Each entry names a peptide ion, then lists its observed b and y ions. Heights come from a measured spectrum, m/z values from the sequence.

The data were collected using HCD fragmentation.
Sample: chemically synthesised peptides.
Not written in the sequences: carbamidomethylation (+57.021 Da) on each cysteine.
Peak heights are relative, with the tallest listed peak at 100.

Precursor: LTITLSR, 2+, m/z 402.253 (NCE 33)
[175.119 34] y(1),[215.139 34] b(2),[262.151 8] y(2),[375.235 21] y(3),[476.283 87] y(4),[589.367 100] y(5),[690.414 51] y(6)

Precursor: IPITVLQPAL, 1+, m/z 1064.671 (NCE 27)
[203.139 2] y(2),[211.144 3] b(2),[300.192 12] y(3),[324.228 3] b(3),[425.276 7] b(4),[428.250 9] y(4),[524.344 40] b(5),[637.428 29] b(6)
[640.403 1] y(6),[741.451 2] y(7),[765.487 100] b(7),[862.540 2] b(8),[933.577 6] b(9),[951.587 1] y(9)

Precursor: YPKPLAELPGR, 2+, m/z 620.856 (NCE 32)
[175.119 2] y(1),[261.123 11] b(2),[329.193 5] y(3),[389.218 14] b(3),[426.751 12] y(8)(2+),[442.277 7] y(4),[490.798 23] y(9)(2+),[539.324 8] y(10)(2+)
[571.320 4] y(5),[599.355 1] b(5),[642.357 11] y(6),[755.441 8] y(7),[799.435 1] b(7),[852.494 100] y(8),[912.519 1] b(8),[980.589 12] y(9)
[1077.641 2] y(10)

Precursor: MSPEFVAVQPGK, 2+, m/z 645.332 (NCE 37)
[147.113 9] y(1),[204.134 15] y(2),[219.080 6] b(2),[301.187 100] y(3),[429.246 6] y(4),[528.314 7] y(5),[536.295 3] y(10)(2+),[599.351 20] y(6)
[698.420 13] y(7),[845.488 18] y(8),[974.531 7] y(9),[1071.583 2] y(10)

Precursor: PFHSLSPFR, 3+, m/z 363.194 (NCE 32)
[175.119 76] y(1),[191.597 14] b(3)(2+),[210.124 36] y(3)(2+),[235.113 15] b(4)(2+),[245.128 14] b(2),[322.187 43] y(2),[419.240 100] y(3),[422.227 4] y(7)(2+)
[469.219 23] b(4),[506.272 61] y(4),[619.356 10] y(5),[706.388 22] y(6)